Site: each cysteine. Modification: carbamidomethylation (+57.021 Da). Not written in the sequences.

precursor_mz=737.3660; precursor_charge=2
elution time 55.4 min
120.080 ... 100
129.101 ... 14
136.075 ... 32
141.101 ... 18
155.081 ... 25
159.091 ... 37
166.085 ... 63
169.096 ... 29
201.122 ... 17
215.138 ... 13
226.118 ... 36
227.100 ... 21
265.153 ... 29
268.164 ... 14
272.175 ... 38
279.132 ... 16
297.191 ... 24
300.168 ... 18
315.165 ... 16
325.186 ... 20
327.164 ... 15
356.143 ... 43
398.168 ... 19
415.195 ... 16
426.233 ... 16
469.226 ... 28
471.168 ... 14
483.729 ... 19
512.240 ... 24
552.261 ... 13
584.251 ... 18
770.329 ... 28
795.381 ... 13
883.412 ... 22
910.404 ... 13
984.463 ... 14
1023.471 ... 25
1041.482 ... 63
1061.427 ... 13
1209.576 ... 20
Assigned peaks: 166.085 is y1 | 265.153 is y2 | 300.168 is b2 | 415.195 is b3 | 770.329 is b6 | 883.412 is b7 | 984.463 is b8 | 1041.482 is b9 | 1209.576 is b11 | 1023.471 is b9-18 | 272.175 is a2 | 141.101 is internal PA-28 | 155.081 is internal GP | 169.096 is internal PA | 215.138 is internal LT | 226.118 is internal GPA | 227.100 is internal PE | 268.164 is internal PAV | 325.186 is internal GPAV | 327.164 is internal TGPA | 356.143 is internal PEE | 469.226 is internal PEEL | 471.168 is internal DPEE | 120.080 is imm(F) | 159.091 is imm(W)
Proposed peptides:
  WLDPEELTGPAVF | 99%
Elemental formula: C70H100N14O21
Share of listed intensity explained: 74%
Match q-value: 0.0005
Measured neutral mass: 1472.717 Da
Order not fixed by the main ion series: W1-L2, P4-E6, P10-A11

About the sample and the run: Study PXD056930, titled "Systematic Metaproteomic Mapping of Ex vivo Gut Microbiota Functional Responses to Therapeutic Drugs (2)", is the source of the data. Experimental condition: organism: human gut metagenome; material: feces (ex vivo cultured gut microbiota). Digestion: trypsin. Fragmentation was carried out by HCD, with Orbitrap Exploris 480 as the instrument.